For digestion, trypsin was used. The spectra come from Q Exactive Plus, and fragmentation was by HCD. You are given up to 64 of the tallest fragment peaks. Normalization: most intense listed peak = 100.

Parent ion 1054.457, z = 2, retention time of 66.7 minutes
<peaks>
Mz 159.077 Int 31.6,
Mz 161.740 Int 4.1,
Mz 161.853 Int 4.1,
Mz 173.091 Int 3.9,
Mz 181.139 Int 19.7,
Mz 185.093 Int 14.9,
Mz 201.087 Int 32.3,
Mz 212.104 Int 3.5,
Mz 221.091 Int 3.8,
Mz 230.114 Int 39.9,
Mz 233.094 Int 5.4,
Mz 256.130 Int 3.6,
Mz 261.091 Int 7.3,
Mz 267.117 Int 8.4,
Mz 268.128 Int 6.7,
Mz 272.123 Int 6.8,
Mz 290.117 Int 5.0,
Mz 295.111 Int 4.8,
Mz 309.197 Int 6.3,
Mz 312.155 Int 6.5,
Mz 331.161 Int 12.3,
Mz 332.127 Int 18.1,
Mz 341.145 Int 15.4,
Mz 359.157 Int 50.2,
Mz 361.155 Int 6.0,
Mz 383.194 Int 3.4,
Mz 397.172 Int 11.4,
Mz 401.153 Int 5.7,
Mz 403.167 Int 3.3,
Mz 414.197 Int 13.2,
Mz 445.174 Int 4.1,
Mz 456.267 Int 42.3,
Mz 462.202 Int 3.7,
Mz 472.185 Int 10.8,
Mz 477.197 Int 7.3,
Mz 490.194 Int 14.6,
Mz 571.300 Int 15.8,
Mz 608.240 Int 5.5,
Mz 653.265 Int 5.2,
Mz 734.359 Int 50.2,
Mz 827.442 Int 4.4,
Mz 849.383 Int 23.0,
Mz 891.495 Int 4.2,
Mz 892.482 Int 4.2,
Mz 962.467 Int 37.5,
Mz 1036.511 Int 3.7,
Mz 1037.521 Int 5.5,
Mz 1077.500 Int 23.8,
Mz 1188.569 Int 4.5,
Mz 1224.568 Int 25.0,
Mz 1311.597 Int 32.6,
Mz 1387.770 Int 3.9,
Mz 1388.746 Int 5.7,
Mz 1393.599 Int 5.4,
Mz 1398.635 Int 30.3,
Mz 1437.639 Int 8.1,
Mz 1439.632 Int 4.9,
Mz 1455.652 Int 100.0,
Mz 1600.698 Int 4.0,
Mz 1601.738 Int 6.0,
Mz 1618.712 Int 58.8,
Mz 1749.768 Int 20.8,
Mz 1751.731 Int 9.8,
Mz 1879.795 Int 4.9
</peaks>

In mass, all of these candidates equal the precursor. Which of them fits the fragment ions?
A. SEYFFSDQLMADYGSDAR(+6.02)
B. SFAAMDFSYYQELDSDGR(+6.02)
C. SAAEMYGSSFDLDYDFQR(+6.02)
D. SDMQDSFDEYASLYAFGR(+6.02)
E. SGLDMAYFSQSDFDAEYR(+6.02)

C. The number of matched b and y ions is 1 for A, 2 for B, 19 for C, 2 for D and 1 for E.

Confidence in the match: 99%
Fragment assignments: {"b2": 159.077, "internal AE-CO": 173.091, "y1": 181.139, "internal AE": 201.087, "b3-H2O": 212.104, "internal YG": 221.091, "b3": 230.114, "internal EM-CO": 233.094, "internal EM": 261.091, "internal MY-CO": 267.117, "internal AAE": 272.123, "internal MY": 295.111, "y2": 309.197, "a4": 331.161, "internal AEM": 332.127, "b4-H2O": 341.145, "b4": 359.157, "internal AAEM": 403.167, "y3": 456.267, "a5": 462.202, "b5-H2O": 472.185, "b5": 490.194, "y4": 571.300, "b6": 653.265, "y5": 734.359, "y6": 849.383, "y7": 962.467, "y8": 1077.500, "y9": 1224.568, "y10": 1311.597, "y11": 1398.635, "y12-H2O": 1437.639, "y12": 1455.652, "y13-H2O": 1600.698, "y13": 1618.712, "y14": 1749.768}